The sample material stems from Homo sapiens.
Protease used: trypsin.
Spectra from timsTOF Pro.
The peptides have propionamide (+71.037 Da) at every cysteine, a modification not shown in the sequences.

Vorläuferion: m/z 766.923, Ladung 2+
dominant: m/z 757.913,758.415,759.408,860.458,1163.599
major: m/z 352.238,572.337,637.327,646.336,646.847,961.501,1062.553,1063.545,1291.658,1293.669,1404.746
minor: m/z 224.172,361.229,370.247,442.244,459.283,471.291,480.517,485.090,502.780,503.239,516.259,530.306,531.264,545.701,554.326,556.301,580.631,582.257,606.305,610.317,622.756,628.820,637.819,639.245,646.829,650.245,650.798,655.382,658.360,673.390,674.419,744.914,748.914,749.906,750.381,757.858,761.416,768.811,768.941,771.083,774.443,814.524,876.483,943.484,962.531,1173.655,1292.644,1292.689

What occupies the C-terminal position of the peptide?
R, that is, arginine.

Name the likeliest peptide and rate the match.
KIQTTTTTQAVQGR (99%)

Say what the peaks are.
b2-H2O = 224.172 | b3-H2O = 352.238 | b3 = 370.247 | y4-NH3 = 442.244 | b4 = 471.291 | y5 = 530.306 | b5-H2O = 554.326 | b5 = 572.337 | y12-H2O^2 = 637.327 | y12-NH3^2 = 637.819 | y12^2 = 646.336 | b6-H2O = 655.382 | y6 = 658.360 | b6 = 673.390 | precursor-H2O^2 = 757.913 | precursor-NH3^2 = 758.415 | y7 = 759.408 | b7 = 774.443 | y8 = 860.458 | y9-H2O = 943.484 | y9 = 961.501 | y10 = 1062.553 | y11 = 1163.599 | b11 = 1173.655 | y12 = 1291.658 | y13 = 1404.746